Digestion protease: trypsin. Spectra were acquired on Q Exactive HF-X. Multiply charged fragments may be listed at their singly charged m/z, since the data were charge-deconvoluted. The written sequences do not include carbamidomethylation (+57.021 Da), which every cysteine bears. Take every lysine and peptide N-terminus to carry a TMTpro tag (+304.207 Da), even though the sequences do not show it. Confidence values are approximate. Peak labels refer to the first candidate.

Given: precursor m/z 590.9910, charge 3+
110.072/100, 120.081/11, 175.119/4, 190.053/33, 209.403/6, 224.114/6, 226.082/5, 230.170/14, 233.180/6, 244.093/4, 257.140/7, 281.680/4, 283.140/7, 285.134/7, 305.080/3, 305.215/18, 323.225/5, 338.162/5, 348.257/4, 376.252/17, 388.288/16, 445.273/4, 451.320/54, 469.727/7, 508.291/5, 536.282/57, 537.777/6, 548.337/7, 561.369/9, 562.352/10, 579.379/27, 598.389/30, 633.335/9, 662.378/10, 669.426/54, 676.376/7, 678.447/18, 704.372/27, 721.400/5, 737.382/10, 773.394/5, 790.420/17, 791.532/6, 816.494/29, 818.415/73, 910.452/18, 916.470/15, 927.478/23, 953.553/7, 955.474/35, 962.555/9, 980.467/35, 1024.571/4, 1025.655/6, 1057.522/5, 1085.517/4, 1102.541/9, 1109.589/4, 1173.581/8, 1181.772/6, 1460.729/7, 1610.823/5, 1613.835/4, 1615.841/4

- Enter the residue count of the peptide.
  Residues: 10.

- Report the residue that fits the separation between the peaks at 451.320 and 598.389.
  A difference of 147.069 is observed; it matches phenylalanine (F), residue mass 147.068.

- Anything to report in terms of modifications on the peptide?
  No, none.

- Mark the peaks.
  451.320 → y1
598.389 → y2
669.426 → y3
816.494 → y4
953.553 → y5
376.252 → b1
536.282 → b2
633.335 → b3
704.372 → b4
818.415 → b5
955.474 → b6
1102.541 → b7
1173.581 → b8
469.727 → b6-NH3(2+)
1085.517 → b7-NH3
348.257 → a1
508.291 → a2
676.376 → a4
790.420 → a5
927.478 → a6
257.140 → HF-CO internal
283.140 → PAN internal
285.134 → HF internal
110.072 → imm H
120.081 → imm F
305.215 → tag ion

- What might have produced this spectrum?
    ACPANHFAFK (confident)